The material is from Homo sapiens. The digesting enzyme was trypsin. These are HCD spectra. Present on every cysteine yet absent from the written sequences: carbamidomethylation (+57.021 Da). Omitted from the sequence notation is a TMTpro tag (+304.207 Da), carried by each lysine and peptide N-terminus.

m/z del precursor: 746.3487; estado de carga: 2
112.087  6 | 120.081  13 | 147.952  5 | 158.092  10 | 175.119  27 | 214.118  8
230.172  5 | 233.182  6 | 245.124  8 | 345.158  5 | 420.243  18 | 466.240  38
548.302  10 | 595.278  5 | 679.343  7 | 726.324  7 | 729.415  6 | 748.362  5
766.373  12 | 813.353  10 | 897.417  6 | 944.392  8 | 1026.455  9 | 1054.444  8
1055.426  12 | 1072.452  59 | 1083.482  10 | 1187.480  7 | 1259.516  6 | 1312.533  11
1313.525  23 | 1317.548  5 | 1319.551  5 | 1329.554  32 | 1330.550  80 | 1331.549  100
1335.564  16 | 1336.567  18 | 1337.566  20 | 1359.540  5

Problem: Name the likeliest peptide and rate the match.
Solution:
  DQMSMEGFSR: almost certain

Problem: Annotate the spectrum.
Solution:
112.087: imm(R-NH3)
120.081: imm(F)
158.092: y1-NH3
175.119: y1
245.124: y2-NH3
420.243: b1
466.240: y4
548.302: b2
595.278: y5
679.343: b3
726.324: y6
748.362: b4-H2O
766.373: b4
813.353: y7
897.417: b5
944.392: y8
1026.455: b6
1054.444: y9-H2O
1055.426: y9-NH3
1072.452: y9
1083.482: b7

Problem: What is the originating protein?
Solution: 1-phosphatidylinositol 4,5-bisphosphate phosphodiesterase beta-3 (PLCB3, Q01970), residues 289 to 298.

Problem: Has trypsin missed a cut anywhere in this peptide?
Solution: No site was missed.

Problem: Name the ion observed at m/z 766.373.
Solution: m/z 766.373 represents b4, namely the first 4 residues (DQMS), charge 1+.